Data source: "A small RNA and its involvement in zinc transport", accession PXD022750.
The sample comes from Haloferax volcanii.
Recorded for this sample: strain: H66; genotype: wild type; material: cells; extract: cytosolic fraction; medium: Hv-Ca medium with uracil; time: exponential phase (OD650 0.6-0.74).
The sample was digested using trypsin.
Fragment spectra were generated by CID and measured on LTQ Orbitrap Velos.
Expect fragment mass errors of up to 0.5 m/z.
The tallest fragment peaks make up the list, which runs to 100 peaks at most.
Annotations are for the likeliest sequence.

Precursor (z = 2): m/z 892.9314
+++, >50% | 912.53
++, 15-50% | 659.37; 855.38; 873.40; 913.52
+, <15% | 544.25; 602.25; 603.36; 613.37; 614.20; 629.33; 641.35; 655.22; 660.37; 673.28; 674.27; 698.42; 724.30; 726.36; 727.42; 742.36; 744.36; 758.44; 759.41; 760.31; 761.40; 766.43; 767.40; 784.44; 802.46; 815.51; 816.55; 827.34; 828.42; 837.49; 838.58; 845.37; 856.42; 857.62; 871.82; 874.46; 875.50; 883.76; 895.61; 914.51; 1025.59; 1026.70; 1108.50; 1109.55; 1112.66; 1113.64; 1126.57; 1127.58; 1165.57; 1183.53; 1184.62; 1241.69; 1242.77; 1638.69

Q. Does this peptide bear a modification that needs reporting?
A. No modifications to list.

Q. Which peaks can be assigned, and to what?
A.
- y6, 602.25
- y7, 659.37
- y8, 758.44
- y9, 815.51
- y10, 912.53
- y11, 1025.59
- y12, 1112.66
- y13, 1241.69
- b6, 673.28
- b7, 760.31
- b8, 873.40
- b11, 1126.57
- b12, 1183.53
- y15-H2O 2+, 726.36
- b7-H2O, 742.36
- b8-H2O, 855.38
- b11-H2O, 1108.50
- b12-H2O, 1165.57
- a8, 845.37
- y6 M+1, 603.36
- y7 M+1, 660.37
- b6 M+1, 674.27
- y8 M+1, 759.41
- b7 M+1, 761.40
- y9 M+1, 816.55
- b8 M+1, 874.46
- y10 M+1, 913.52
- y11 M+1, 1026.70
- y12 M+1, 1113.64
- b11 M+1, 1127.58
- b12 M+1, 1184.62
- y13 M+1, 1242.77

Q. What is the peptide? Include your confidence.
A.
- AEDDLESLPGVGPATADK - confident, 99%

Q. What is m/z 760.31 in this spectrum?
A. At m/z 760.31: b7, corresponding to the first 7 residues (AEDDLES), charge 1+.

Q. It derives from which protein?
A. DNA repair and recombination protein RadA (radA, Q48328), residues 2 to 19.

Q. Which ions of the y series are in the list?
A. y6, y7, y8, y9, y10, y11, y12 and y13.

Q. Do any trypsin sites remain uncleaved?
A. It has none.